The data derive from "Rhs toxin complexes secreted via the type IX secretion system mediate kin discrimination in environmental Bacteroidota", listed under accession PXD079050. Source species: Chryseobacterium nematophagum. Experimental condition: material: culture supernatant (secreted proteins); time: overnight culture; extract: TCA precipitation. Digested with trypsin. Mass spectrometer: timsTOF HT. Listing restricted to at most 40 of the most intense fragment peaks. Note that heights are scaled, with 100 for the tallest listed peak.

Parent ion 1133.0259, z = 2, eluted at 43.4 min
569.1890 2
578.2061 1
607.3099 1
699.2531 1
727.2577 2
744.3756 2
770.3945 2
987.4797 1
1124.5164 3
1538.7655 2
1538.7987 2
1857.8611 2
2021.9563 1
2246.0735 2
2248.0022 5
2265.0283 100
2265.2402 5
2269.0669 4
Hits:
1. MNYC[Carbamidomethyl]SAPINNLGWHMTVEK [very likely]
Chemical formula: C98H149N27O29S3 | Calculated monoisotopic mass: 2264.0177 Da | Error: +8.6 ppm | Share of listed intensity explained: 82% | Cleavages seen: 5 of 18 | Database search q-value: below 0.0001 | Protein match: NADH-quinone oxidoreductase subunit D (nuoD, A0A3M7LFQ2) | Location: 83-101 | Organism: Chryseobacterium nematophagum | Order not fixed by the main ion series: M1-C4, S5-A6, P7-L11, G12-W13, M15-K19
Peaks accounted for: 569.1890 = b4, 607.3099 = y5, 727.2577 = b6, 744.3756 = y6, 987.4797 = y8, 1124.5164 = prec-NH3²⁺, 1538.7987 = y13, 2265.0283 = prec